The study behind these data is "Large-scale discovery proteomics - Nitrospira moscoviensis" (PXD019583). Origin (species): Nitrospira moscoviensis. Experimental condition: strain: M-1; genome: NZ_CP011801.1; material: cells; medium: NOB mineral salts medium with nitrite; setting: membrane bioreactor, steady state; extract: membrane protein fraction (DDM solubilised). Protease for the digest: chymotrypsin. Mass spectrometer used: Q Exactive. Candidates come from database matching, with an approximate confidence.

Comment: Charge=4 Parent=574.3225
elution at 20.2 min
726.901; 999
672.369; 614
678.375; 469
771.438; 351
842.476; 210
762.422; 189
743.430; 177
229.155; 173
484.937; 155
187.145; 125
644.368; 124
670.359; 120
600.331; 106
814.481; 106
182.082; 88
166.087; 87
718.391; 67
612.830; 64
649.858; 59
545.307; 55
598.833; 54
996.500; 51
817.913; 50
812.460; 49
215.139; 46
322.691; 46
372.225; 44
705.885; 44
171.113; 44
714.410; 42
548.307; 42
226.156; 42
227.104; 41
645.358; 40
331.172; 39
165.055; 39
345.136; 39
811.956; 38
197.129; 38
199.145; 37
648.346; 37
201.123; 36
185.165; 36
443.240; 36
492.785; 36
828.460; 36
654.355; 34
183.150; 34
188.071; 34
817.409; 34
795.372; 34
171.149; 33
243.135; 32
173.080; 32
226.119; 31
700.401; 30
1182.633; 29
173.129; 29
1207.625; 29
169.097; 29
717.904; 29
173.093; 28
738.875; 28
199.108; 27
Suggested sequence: SSRIEVVAPGVNTRQSVREPL
P(correct): 0.99
Chemical formula: C97H168N32O32; Calculated mass: 2293.2502 Da; Precursor error: +4.6 ppm; Intensity explained: 69%; Cleavages seen: 11 of 20; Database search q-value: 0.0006; Species: Nitrospira moscoviensis; Measured neutral mass: 2293.261 Da; Residues the ladder does not order: S1-R3, I4-V6, N12-T13, S16-E19, P20-L21
Marked peaks:
y13^2+ 726.90
b6 672.37
y12^2+ 678.38
b7 771.44
b8 842.48
y14^2+ 762.42
y2 229.16
y13^3+ 484.94
y10^2+ 600.33
a8 814.48
y13-NH3^2+ 718.39
y11^2+ 649.86
y15^2+ M+1 812.46
internal IE-CO 215.14
internal VA 171.11
internal EP 227.10
b3 331.17
y15^2+ 811.96
internal VV 199.15
y8^2+ 492.79
y7 828.46
b6-H2O 654.36
internal VV-CO 171.15
internal IE 243.14
internal APG 226.12
y6 700.40
y10-NH3 1182.63
internal AP 169.10
y13-H2O^2+ 717.90
internal EP-CO 199.11